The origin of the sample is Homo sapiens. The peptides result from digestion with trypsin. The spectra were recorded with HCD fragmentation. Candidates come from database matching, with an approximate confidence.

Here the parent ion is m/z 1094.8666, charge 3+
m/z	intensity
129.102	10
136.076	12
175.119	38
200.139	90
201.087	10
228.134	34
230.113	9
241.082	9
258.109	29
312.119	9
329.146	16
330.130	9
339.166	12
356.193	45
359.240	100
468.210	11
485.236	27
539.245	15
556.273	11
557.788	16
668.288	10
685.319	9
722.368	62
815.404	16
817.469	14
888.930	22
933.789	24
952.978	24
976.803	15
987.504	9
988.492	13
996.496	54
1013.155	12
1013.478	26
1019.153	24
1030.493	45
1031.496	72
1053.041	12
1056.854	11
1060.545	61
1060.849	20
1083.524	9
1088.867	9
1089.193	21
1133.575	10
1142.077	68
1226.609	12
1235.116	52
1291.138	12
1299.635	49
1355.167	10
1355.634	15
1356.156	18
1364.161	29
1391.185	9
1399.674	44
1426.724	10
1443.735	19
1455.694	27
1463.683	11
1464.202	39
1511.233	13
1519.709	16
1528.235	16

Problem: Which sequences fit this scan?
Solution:
1) NLQEAEEWYKSKFADLSEAANRNNDALR (confidence 0.99)

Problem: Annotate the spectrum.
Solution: y3 = 359.240 | a2 = 200.139 | y20++ = 1142.077 | y13++ = 722.368 | y19++ = 1060.545 | y18++ = 996.496 | y21++ = 1235.116 | y22++ = 1299.635 | b3 = 356.193 | y24++ = 1399.674 | y25++ = 1464.202 | y1 = 175.119 | b2 = 228.134 | y23++ = 1364.161 | int QE = 258.109 | b4 = 485.236 | y25-NH3++ = 1455.694 | y17++ = 952.978 | y26+++ = 1019.153 | y16++ = 888.930 | precursor-NH3+++ = 1089.193 | y13 = 1443.735 | y10++ = 557.788 | y26-NH3++ = 1519.709 | y15++ = 815.404 | y26++ = 1528.235 | int QEA = 329.146 | b5-NH3 = 539.245 | y23-NH3++ = 1355.634 | imm(Y) = 136.076 | b3-NH3 = 339.166 | y27+++ = 1056.854 | b4-NH3 = 468.210 | b5 = 556.273 | b6-NH3 = 668.288 | y20-NH3++ = 1133.575 | y23-H2O++ = 1355.167 | int EA = 201.087 | b6 = 685.319 | precursor-H2O+++ = 1088.867 | int EAE-H2O = 312.119 | int EAE = 330.130 | int QE-CO = 230.113